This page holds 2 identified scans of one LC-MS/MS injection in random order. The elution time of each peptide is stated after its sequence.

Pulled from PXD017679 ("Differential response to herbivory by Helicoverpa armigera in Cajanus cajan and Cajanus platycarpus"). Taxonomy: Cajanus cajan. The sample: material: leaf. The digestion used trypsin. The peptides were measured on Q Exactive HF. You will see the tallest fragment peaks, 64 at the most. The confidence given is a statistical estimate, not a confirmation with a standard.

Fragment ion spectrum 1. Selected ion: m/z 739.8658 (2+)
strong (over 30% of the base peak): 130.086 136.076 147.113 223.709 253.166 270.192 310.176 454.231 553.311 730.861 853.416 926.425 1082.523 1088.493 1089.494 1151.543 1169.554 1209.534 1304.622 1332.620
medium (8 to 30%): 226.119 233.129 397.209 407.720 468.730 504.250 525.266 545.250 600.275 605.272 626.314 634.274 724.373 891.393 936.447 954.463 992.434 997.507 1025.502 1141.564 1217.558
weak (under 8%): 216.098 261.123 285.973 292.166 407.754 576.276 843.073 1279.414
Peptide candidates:
  LRPADGNETAGSYK	secure, 99%
Fragment assignments: 130.086: y1-NH3; 136.076: imm Y; 147.113: y1; 216.098: AGS internal; 253.166: b2-NH3; 270.192: b2; 292.166: y2-H2O; 310.176: y2; 397.209: y3; 454.231: y4; 468.730: b9-H2O++; 504.250: b10-H2O++; 525.266: y5; 553.311: b5; 576.276: b12-H2O++; 605.272: y12++; 626.314: y6; 724.373: b7; 730.861: precursor-H2O++; 853.416: b8; 926.425: y9; 936.447: b9-H2O; 954.463: b9; 997.507: a10; 1025.502: b10; 1082.523: b11; 1141.564: a12; 1151.543: b12-H2O; 1169.554: b12; 1209.534: y12; 1304.622: a13; 1332.620: b13
Eluted at 27.1 min

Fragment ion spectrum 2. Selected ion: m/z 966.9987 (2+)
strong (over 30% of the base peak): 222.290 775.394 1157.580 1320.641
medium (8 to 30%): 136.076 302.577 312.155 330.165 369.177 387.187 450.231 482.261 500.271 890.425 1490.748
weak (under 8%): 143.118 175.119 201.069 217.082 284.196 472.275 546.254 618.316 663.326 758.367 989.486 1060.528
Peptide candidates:
  ISELGIYPAVDPLDSTSR	secure, 99%
Fragment assignments: 136.076: imm Y; 175.119: y1; 217.082: SE internal; 284.196: LGI internal; 312.155: b3-H2O; 330.165: b3; 387.187: SELG internal; 450.231: y4; 472.275: a5; 482.261: b5-H2O; 500.271: b5; 758.367: y7-NH3; 775.394: y7; 890.425: y8; 989.486: y9; 1060.528: y10; 1157.580: y11; 1320.641: y12; 1490.748: y14
Eluted at 89.8 min